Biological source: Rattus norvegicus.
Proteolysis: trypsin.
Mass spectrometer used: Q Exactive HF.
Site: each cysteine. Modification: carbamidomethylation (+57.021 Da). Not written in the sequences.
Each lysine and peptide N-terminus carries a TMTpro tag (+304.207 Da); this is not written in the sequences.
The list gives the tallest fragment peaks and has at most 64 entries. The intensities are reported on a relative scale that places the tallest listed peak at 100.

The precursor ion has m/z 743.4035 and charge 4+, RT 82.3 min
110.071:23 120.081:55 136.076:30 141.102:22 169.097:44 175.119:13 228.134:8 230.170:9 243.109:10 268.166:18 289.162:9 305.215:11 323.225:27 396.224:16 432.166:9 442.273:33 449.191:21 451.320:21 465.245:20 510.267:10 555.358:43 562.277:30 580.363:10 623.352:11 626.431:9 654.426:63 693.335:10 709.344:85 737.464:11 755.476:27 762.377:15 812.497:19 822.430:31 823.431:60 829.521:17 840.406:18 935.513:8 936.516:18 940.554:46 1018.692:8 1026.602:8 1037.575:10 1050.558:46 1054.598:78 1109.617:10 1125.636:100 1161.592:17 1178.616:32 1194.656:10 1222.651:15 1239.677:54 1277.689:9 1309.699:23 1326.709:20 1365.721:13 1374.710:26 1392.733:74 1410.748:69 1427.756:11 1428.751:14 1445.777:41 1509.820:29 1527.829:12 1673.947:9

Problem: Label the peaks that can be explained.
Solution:
175.12: y1 +R
289.16: y3 +GG
449.19: y4 +C
562.28: y5 +L
709.34: y6 +F
822.43: y7 +L
935.51: y8 +L
442.27: b1 +H
555.36: b2 +L
654.43: b3 +V
755.48: b4 +T
812.50: b5 +G
940.55: b6 +Q
1054.60: b7 +N
1125.64: b8 +A
1239.68: b9 +N
1326.71: b10 +S
1427.76: b11 +T
432.17: y4-NH3
737.46: b4-H2O
1037.58: b7-NH3
1222.65: b9-NH3
626.43: a3
1026.60: a7
141.10: int. PA-CO
169.10: int. PA
228.13: int. VQ
243.11: int. QN
268.17: int. VPA
396.22: int. PAVQ
510.27: int. PAVQN
623.35: int. PAVQNL
110.07: Imm-H
120.08: Imm-F
305.22: tag ion
1428.75: b11 iso1

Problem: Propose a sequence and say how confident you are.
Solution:
  HLVTGQNANSTVPAVQNLLFLCGGR [0.99]

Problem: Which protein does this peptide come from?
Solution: Glutamine amidotransferase-like class 1 domain-containing protein 1 (Gatd1, M0R4Z8), residues 259 to 283.

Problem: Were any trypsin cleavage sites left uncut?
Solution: It has none.